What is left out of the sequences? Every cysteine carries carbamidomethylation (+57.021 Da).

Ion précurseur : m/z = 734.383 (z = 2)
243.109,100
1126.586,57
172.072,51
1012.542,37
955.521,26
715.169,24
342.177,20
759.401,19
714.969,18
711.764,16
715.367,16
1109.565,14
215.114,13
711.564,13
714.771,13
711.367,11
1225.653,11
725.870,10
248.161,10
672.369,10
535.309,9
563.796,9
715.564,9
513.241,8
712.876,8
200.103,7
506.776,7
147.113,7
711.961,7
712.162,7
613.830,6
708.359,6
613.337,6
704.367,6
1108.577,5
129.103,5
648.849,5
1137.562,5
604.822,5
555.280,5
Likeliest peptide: [+43.0058]-GAAVNGPVSHSSLTK
Posterior probability: 0.99
Monoisotopic mass: 1466.7478 Da
Explained intensity: 72%
Protein: Zinc finger protein 644 (ZNF644, Q9H582)
Location: 113-127
Taxon: Homo sapiens
Neutral mass: 1466.751 Da
Peak identities:
* 147.11 = y1
* 248.16 = y2
* 535.31 = y5
* 672.37 = y6
* 759.40 = y7
* 955.52 = y9
* 1012.54 = y10
* 506.78 = y10^2
* 1126.59 = y11
* 563.80 = y11^2
* 1225.65 = y12
* 613.34 = y12^2
* 648.85 = y13^2
* 172.07 = b2
* 243.11 = b3
* 342.18 = b4
* 513.24 = b6
* 129.10 = y1-H2O
* 1108.58 = y11-H2O
* 1109.57 = y11-NH3
* 555.28 = y11-NH3^2
* 604.82 = y12-NH3^2
* 215.11 = a3
* 725.87 = precursor-NH3^2

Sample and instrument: Taxon: Homo sapiens. Experimental condition: strain: U2OS; treatment: untreated; time: 0 h; extract: His10-SUMO-2 conjugate purification (denaturing). Cleavage enzyme: trypsin. Fragmentation: HCD.